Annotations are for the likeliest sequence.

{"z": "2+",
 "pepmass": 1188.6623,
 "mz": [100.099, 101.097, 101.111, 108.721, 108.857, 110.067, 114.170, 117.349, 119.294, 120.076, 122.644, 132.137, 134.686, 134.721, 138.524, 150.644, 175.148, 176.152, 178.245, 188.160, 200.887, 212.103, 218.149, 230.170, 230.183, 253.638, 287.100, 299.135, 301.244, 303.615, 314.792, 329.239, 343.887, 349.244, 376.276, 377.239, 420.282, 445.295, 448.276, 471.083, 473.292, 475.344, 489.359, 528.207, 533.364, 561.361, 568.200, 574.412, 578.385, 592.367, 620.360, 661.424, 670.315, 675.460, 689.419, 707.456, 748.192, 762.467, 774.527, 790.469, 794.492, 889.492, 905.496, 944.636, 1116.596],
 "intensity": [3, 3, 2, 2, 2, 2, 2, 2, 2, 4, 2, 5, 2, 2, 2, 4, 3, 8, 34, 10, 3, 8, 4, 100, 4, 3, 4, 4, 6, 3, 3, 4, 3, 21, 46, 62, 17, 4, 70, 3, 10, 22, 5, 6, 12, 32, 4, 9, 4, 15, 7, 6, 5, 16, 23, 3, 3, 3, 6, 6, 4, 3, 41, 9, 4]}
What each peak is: 376.276 is y1 | 475.344 is y2 | 574.412 is y3 | 675.460 is y4 | 774.527 is y5 | 944.636 is y7 | 377.239 is b1 | 448.276 is b2 | 561.361 is b3 | 689.419 is b4 | 790.469 is b5 | 905.496 is b6 | 1116.596 is b8 | 349.244 is a1 | 420.282 is a2 | 533.364 is a3 | 661.424 is a4 | 762.467 is a5 | 212.103 is internal-PN | 287.100 is internal-NDG | 299.135 is internal-PNS | 528.207 is internal-PNSND | 230.170 is intact tag
Interpretation: (+229.16)-FAIQTDPNSNDGLVTVVK(+229.16) [99%]
Modifications: a TMT 6/10/11-plex tag on the N-terminus and a TMT 6/10/11-plex tag on K18
Chemical formula: C100[13C]8H176N24[15N]2O33
Matched intensity: 73%
Species: Homo sapiens
Stretches of unproven order: P7-N8, S9-D11, G12-L13

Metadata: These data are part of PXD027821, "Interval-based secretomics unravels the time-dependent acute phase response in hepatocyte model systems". Sample: Homo sapiens. Sample conditions: material: secretome (cell culture supernatant). Digest: trypsin. Instrument of acquisition: Q Exactive.